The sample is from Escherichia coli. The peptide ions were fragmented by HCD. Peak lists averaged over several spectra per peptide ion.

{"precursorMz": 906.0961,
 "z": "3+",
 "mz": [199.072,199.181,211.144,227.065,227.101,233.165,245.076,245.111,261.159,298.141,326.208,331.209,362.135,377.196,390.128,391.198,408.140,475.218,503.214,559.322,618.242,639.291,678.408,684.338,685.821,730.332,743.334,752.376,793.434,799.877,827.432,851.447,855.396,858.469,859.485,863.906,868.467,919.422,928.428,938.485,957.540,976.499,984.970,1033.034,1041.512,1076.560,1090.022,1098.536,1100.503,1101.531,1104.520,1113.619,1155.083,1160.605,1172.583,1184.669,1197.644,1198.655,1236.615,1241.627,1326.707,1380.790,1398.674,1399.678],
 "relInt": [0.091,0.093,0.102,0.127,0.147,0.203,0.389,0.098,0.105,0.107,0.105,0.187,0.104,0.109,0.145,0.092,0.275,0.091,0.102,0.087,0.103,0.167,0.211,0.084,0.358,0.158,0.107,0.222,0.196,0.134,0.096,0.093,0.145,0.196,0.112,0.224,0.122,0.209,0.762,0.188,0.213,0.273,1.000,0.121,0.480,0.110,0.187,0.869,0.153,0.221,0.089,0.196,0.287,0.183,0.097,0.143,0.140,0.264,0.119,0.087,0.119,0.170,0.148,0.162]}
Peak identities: 678.408 -> y5 | 793.434 -> y6 | 685.821 -> y11 2+ | 743.334 -> y12 2+ | 799.877 -> y13 2+ | 863.906 -> y14 2+ | 928.428 -> y15 2+ | 984.970 -> y16 2+ | 1041.512 -> y17 2+ | 1098.536 -> y18 2+ | 1155.083 -> y19 2+ | 1236.615 -> y20 2+ | 245.076 -> b2 | 408.140 -> b3 | 855.396 -> y14-NH3 2+ | 919.422 -> y15-H2O 2+ | 1090.022 -> y18-NH3 2+ | 227.065 -> b2-H2O | 390.128 -> b3-H2O | 503.214 -> b4-H2O | 618.242 -> b5-NH3 | 391.198 -> int. YLN
Best hit: EDYLNLIEQLDEEGFDDFTRVR
Confidence: 99%
Mods: none
Bond coverage: 12 of 21
Taxon: Escherichia coli
Order taken from the database: E1-D2, E12-D16, F18-R22